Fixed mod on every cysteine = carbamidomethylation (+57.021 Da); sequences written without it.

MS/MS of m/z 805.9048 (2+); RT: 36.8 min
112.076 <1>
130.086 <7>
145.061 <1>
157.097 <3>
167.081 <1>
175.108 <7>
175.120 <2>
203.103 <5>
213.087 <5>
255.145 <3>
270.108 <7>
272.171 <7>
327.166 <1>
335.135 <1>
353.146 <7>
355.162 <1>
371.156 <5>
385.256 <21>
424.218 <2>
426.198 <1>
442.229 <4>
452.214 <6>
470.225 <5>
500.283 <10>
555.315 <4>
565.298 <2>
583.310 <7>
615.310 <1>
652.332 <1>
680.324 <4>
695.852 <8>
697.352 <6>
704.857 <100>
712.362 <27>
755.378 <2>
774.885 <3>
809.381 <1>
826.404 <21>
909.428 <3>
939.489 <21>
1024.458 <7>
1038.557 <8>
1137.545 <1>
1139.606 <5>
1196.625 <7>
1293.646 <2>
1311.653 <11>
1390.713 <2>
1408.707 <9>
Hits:
- TTPDGTVLNPDDLPR	99%
Mods: none | Formula: C68H111N19O26 | Precursor error: +0.2 ppm | Explained intensity: 82% | Cleavages seen: 14 of 14 | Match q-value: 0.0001 | Species: Myxococcus xanthus
Marked peaks: a2 (175.108), y1 (175.120), b2 (203.103), internal PD (213.087), y2-NH3 (255.145), internal PDG (270.108), y2 (272.171), internal TPDG (371.156), y3 (385.256), internal PDGTV (470.225), y4 (500.283), internal PDGTVL (583.310), y5 (615.310), y13-H2O^2 (695.852), y13^2 (704.857), y6 (712.362), y14^2 (755.378), y7-NH3 (809.381), y7 (826.404), y8 (939.489), y9 (1038.557), y10 (1139.606), y11 (1196.625), y12-H2O (1293.646), y12 (1311.653), y13 (1408.707)

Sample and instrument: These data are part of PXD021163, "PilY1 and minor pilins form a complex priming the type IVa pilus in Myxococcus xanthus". Sample from Myxococcus xanthus DK 1622. The sample: strain: DK1622 derivative. For digestion, trypsin was used. Instrument: Q Exactive.